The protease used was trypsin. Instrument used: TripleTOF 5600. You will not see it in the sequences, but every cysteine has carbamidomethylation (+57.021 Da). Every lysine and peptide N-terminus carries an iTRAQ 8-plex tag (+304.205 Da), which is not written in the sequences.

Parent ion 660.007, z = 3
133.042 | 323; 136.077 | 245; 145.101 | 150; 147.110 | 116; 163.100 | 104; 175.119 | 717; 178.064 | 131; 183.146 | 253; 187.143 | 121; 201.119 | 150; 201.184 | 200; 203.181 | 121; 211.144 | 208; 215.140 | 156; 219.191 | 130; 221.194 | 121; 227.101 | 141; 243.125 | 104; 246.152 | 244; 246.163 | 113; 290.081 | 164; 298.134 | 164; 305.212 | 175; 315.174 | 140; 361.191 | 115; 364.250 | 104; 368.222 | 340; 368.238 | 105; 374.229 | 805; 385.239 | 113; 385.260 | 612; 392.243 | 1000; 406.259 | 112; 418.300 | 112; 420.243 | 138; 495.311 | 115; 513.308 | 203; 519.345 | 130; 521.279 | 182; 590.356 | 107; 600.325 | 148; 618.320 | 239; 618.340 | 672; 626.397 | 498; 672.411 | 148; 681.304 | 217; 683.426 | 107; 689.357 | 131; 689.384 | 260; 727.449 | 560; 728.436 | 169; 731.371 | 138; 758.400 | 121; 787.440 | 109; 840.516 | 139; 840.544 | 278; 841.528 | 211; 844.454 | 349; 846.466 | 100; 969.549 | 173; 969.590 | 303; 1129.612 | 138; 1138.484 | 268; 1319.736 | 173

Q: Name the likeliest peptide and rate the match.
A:
- SPEACCELTLQPLR	confident, 99%

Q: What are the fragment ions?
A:
m/z 133.042: C(cam) immonium
m/z 175.119: y1+
m/z 187.143: int. LT-CO
m/z 211.144: int. PL
m/z 215.140: int. LT
m/z 227.101: int. PE
m/z 290.081: int. CE
m/z 305.212: cleaved tag
m/z 364.250: a1+
m/z 368.222: y3-NH3+
m/z 385.260: y3+
m/z 392.243: b1+
m/z 513.308: y4+
m/z 590.356: a3+
m/z 600.325: b3-H2O+
m/z 618.340: b3+
m/z 626.397: y5+
m/z 689.384: b4+
m/z 727.449: y6+
m/z 840.516: y7+
m/z 969.590: y8+
m/z 1129.612: y9+
m/z 1138.484: b7+

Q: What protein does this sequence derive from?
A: Uroporphyrinogen decarboxylase (UROD, A0ABI7ZV93), residues 61 to 74.

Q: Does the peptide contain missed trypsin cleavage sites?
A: None.

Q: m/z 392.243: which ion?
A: m/z 392.243 is assigned as b1+, that is, the first residue (S), charge 1+.